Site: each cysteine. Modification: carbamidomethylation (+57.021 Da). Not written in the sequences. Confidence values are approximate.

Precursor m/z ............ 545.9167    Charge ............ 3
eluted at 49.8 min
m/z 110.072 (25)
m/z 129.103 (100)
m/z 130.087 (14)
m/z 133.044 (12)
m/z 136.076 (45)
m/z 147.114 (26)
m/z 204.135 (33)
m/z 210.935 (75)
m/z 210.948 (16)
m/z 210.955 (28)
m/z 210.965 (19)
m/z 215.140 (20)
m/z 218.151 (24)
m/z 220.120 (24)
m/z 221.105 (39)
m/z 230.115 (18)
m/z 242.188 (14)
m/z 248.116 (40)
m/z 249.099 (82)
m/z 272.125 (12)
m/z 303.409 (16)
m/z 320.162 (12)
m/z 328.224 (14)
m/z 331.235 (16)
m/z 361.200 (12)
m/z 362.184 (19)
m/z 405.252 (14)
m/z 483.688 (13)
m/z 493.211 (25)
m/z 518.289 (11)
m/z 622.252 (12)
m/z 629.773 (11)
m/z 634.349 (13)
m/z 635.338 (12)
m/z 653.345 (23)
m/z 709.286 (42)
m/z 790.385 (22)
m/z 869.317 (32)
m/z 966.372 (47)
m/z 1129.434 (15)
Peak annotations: 110.072 (immonium H), 129.103 (y1-H2O), 130.087 (y1-NH3), 133.044 (immonium C(cam)), 136.076 (immonium Y), 147.114 (y1), 204.135 (y2), 242.188 (internal IK), 248.116 (b2-H2O), 249.099 (b2-NH3), 361.200 (b3-H2O), 362.184 (b3-NH3), 405.252 (internal IKY), 483.688 (y8 2+), 493.211 (y4), 622.252 (y5), 653.345 (b5-NH3), 709.286 (y6), 869.317 (y7), 966.372 (y8), 1129.434 (y9)
Assignment: QHIKYPCSECEGK
Match confidence: almost certain, 99%
Next best: n/a
Modifications: only the fixed ones | Elemental formula: C68H106N20O23S2 | Monoisotopic mass: 1634.7181 Da | Precursor error: +6.2 ppm | Backbone bonds with an ion: 8 of 12 | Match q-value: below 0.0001 | Stretches of unproven order: Q1-K4, C10-E11

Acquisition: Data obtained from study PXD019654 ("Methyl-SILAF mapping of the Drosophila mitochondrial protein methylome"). The sample derives from Drosophila melanogaster. Digestion was done with trypsin. For these spectra the fragmentation method was HCD.